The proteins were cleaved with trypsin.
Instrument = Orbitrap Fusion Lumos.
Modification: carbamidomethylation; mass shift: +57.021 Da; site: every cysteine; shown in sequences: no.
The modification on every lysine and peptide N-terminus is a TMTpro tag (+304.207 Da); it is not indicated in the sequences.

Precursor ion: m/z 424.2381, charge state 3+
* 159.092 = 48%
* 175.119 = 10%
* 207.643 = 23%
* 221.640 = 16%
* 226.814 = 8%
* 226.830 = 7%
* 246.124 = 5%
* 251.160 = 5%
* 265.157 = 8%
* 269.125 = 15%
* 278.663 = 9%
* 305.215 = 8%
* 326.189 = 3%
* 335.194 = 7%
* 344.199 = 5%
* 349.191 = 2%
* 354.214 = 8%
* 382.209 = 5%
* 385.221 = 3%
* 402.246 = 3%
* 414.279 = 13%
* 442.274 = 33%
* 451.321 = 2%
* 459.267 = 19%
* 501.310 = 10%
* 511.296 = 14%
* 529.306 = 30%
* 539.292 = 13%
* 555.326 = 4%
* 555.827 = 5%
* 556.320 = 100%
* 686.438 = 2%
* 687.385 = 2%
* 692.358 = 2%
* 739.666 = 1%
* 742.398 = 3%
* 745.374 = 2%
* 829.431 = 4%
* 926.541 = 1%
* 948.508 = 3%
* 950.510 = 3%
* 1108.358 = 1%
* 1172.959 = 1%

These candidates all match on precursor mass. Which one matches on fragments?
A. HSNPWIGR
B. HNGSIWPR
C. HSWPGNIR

Option C. Matched fragment ions of the b and y series: 7 for A, 6 for B and 11 for C.

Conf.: 0.99
Fragment assignments: 159.09 -> immonium W, 175.12 -> y1, 221.64 -> b1^2+, 265.16 -> b2^2+, 269.13 -> internal-PGN, 278.66 -> y5^2+, 305.22 -> cleaved tag, 349.19 -> b3-H2O^2+, 382.21 -> internal-PGNI, 385.22 -> y3-NH3, 402.25 -> y3, 414.28 -> a1, 442.27 -> b1, 459.27 -> y4, 501.31 -> a2, 511.30 -> b2-H2O, 529.31 -> b2, 539.29 -> y5-NH3, 556.32 -> y5, 687.39 -> a3, 742.40 -> y6, 829.43 -> y7